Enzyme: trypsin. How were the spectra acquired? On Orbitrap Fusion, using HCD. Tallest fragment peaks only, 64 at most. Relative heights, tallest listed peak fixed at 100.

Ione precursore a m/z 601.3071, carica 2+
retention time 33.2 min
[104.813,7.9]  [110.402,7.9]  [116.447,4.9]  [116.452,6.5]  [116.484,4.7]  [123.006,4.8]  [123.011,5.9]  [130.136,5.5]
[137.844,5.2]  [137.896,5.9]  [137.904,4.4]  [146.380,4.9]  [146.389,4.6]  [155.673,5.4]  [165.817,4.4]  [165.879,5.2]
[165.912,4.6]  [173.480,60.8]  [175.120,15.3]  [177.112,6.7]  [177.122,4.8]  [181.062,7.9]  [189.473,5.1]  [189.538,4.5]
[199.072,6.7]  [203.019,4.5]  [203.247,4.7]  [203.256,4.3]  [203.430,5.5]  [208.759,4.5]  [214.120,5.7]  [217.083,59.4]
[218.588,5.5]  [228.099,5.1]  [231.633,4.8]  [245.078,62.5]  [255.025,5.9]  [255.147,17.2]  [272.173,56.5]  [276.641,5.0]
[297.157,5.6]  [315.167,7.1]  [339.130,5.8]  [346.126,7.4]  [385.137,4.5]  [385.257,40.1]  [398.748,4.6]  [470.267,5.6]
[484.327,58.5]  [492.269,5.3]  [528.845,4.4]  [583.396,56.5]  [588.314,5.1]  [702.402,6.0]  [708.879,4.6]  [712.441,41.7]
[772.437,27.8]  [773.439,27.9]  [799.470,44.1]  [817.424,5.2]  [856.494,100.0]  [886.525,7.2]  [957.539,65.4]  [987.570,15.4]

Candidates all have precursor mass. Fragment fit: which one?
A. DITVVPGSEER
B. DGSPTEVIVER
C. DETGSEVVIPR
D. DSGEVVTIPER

Choose C, DETGSEVVIPR.

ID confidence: 0.99
Fragment assignments:
- y1, 175.120
- y2, 272.173
- y3, 385.257
- y4, 484.327
- y5, 583.396
- y6, 712.441
- y7, 799.470
- y8, 856.494
- y9, 957.539
- b2, 245.078
- b3, 346.126
- y2-17, 255.147
- y9-18(2+), 470.267
- b4-18, 385.137
- a2, 217.083